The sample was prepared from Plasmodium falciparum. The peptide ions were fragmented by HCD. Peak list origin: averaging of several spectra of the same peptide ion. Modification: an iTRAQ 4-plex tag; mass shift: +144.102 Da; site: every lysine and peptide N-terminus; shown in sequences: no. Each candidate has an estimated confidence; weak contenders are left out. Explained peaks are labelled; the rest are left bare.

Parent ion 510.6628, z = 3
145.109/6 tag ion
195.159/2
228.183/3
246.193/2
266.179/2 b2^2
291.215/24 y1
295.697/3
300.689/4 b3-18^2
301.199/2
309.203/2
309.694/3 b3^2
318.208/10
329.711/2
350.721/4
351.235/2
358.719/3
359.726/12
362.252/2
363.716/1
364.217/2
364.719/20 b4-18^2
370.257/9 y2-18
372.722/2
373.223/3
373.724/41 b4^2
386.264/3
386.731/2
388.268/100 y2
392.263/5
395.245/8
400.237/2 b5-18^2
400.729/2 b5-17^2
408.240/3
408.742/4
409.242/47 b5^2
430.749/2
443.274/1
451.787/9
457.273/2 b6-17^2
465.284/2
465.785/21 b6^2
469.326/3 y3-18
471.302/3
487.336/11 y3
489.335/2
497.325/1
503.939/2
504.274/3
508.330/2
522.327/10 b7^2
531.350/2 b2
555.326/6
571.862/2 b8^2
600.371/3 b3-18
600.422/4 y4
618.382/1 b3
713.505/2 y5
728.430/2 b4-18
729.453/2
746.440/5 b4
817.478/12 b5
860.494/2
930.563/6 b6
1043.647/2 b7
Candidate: KNSQALLVPK 99%
Mods: only the fixed ones; Elemental formula: C61[13C]9H124N17[15N]3O17; Intensity explained: 75%; Order not shown by the fragments: K1-N2